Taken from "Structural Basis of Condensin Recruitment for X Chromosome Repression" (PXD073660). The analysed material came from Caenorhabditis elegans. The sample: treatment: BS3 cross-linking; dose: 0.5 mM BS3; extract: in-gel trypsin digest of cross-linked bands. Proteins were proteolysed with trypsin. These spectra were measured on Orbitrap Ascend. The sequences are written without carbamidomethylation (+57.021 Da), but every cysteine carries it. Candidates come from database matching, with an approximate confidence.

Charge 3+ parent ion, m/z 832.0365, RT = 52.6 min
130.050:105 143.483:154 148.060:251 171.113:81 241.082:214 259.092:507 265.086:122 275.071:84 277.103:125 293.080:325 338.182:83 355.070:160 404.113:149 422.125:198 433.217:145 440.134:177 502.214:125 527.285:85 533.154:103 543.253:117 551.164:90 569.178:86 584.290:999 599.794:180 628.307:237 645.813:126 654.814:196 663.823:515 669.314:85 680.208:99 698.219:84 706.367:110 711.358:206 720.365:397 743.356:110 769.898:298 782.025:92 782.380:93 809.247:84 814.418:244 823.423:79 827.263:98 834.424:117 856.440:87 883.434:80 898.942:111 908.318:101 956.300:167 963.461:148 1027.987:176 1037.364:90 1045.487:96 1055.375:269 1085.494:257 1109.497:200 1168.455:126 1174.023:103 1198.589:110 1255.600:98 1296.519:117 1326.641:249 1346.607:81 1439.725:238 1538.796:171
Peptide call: GRGAGGQPTTSDLGAIVEEEEM(diox)EE (90%)
Precursor error: +2.5 ppm
Bonds covered: 14 of 23
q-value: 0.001
Protein match: Condensin complex subunit dpy-26 (dpy-26, G5EGE9)
Protein's organism: Caenorhabditis elegans
Peaks accounted for: 130.050 (y1-H2O), 148.060 (y1), 171.113 (internal LG), 259.092 (y2-H2O), 265.086 (internal EM(diox)-CO), 275.071 (internal EM(diox)-H2O), 277.103 (y2), 293.080 (internal EM(diox)), 422.125 (y3-H2O), 433.217 (b10-H2O++), 440.134 (y3), 502.214 (internal PTTSD), 543.253 (b12++), 551.164 (y4-H2O), 569.178 (y4), 584.290 (b7), 599.794 (b13++), 628.307 (b14++), 654.814 (b15-H2O++), 663.823 (b15++), 680.208 (y5-H2O), 698.219 (y5), 711.358 (b16-H2O++), 720.365 (b16++), 769.898 (b17++), 809.247 (y6-H2O), 827.263 (y6), 834.424 (b18++), 883.434 (b10), 898.942 (b19++), 956.300 (y7), 963.461 (b20++), 1027.987 (b21++), 1037.364 (y8-H2O), 1055.375 (y8), 1085.494 (b12), 1109.497 (b22++), 1168.455 (y9), 1174.023 (b23++), 1198.589 (b13), 1255.600 (b14), 1296.519 (y11), 1326.641 (b15), 1439.725 (b16), 1538.796 (b17)